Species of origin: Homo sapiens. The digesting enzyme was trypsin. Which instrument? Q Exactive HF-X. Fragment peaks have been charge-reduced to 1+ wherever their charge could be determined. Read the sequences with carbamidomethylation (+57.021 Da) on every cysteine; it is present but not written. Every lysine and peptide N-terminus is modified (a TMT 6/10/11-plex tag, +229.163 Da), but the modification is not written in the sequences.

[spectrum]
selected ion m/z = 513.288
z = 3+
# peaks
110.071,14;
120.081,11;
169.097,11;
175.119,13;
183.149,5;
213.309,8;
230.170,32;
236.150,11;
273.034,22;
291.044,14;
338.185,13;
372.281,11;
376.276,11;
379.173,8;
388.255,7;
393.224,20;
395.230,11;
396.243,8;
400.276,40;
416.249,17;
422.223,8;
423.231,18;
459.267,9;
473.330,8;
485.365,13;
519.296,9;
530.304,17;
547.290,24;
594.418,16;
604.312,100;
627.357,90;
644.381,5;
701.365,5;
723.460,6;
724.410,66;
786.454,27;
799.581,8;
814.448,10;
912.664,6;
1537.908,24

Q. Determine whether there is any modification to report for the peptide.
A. The answer is no.

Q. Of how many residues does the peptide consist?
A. Its length is 12 residues.

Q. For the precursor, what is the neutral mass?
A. 1536.842 Da, where the mass equals 3 times (m/z − 1.00728).

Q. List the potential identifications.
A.
1. WMGPIPPAVNAR, 0.99

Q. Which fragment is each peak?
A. 169.097 internal PA | 175.119 y1+ | 230.170 intact tag | 388.255 a1+ | 416.249 b1+ | 459.267 y4+ | 519.296 a2+ | 530.304 y5+ | 547.290 b2+ | 604.312 b3+ | 627.357 y6+ | 701.365 b4+ | 724.410 y7+ | 786.454 a5+ | 814.448 b5+

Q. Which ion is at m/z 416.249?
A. That's b1+ at m/z 416.249, in other words the first residue (W), charge 1+.

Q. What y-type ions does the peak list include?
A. y1, y4, y5, y6 and y7.